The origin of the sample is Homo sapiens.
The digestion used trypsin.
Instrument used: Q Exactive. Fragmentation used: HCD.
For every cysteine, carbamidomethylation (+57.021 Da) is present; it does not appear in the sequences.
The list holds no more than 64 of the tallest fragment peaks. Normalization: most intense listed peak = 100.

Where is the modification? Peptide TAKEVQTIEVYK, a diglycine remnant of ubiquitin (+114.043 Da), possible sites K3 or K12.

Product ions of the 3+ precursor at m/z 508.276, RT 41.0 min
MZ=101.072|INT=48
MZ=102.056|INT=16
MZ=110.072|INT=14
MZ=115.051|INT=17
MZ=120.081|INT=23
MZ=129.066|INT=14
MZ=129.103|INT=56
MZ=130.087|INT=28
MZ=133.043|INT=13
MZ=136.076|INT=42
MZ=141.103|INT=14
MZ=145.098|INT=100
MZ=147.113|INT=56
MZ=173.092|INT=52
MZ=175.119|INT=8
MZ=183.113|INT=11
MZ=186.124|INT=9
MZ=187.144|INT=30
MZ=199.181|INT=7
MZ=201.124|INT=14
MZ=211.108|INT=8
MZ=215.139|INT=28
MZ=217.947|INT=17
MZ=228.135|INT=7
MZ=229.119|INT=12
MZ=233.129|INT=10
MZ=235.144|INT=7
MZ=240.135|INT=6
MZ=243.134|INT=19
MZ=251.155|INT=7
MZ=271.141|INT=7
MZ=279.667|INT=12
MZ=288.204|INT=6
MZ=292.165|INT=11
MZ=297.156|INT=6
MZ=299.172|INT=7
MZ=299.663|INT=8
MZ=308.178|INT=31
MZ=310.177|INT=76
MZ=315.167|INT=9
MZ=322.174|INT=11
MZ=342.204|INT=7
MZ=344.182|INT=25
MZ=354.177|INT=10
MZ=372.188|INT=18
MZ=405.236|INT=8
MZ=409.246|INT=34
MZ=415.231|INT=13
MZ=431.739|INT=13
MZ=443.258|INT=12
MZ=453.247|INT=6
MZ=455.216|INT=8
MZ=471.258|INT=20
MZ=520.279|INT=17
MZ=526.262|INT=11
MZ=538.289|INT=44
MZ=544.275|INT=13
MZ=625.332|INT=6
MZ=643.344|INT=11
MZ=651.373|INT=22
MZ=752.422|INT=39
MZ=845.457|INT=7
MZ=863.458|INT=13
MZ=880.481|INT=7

With the modification on K3 there is a fit to y1+ at 147.113, y2+ at 310.177 and y6+ at 752.422; with it on K12 there is not. The residue carrying it is K3: TAK(gg)EVQTIEVYK.

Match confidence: 99%
Fragment ions: 145.098: a2+, 310.177: y2+, 147.113: y1+, 129.103: y1-H2O+, 173.092: b2+, 101.072: imm Q, 538.289: y4+, 136.076: imm Y, 752.422: y6+, 409.246: y3+, 187.144: int(TI-CO), 130.087: y1-NH3+, 215.139: int(TI), 344.182: int(TIE), 651.373: y5+, 471.258: int(K(gg)EV), 243.134: int(IE), 372.188: int(K(gg)E), 520.279: y4-H2O+, 102.056: imm E, 201.124: int(EV-CO), 544.275: b4+, 415.231: b3+, 863.458: y7-NH3+, 431.739: y7-H2O++, 229.119: int(EV), 292.165: y2-H2O+, 322.174: b5++, 526.262: b4-H2O+, 643.344: b5+, 354.177: int(K(gg)E-H2O), 211.108: int(EV-H2O), 342.204: int(IEV), 880.481: y7+, 228.135: int(VQ), 625.332: b5-H2O+, 453.247: int(K(gg)EV-H2O)